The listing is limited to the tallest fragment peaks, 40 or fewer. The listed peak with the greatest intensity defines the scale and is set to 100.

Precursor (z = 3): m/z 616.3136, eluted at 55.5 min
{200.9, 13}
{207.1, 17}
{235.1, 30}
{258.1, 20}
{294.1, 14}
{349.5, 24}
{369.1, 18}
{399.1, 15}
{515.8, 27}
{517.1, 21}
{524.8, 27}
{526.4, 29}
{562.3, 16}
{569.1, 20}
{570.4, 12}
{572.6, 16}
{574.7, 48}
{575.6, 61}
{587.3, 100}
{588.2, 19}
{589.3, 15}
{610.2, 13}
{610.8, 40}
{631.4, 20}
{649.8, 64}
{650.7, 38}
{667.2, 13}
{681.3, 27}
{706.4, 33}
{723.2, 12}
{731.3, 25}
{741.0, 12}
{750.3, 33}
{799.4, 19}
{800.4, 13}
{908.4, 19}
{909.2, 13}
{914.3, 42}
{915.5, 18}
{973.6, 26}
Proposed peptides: {"QEQEALPHDLVPSLDR": "99%"}
PTMs: none
Intensity explained: 46%
Bonds covered: 10 of 15
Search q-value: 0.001
Stretches of unproven order: Q1-E2, L10-V11, P12-S13, L14-R16
Interpreted peaks: 587.3 -> y5; 799.4 -> y7; 914.3 -> y8; 526.4 -> y9++; 574.7 -> y10++; 631.4 -> y11++; 667.2 -> y12++; 731.3 -> y13++; 258.1 -> b2; 524.8 -> b9++; 723.2 -> b13++; 369.1 -> b3-NH3; 681.3 -> b6-H2O; 515.8 -> b9-H2O++; 569.1 -> b5-NH3 or y5-H2O; 588.2 -> y5 iso1; 915.5 -> y8 iso1

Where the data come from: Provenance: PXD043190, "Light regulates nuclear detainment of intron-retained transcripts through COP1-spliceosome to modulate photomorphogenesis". Sample origin: Arabidopsis thaliana. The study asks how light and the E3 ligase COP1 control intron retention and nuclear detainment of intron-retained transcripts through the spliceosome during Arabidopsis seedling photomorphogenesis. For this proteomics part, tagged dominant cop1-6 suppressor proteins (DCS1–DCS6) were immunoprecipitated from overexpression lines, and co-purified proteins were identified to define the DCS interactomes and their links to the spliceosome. Peptides were produced with trypsin as the protease. The fragmentation method was HCD, and the measurements were made on Orbitrap Fusion. Fragment masses are of low resolution, good to about 0.5 m/z.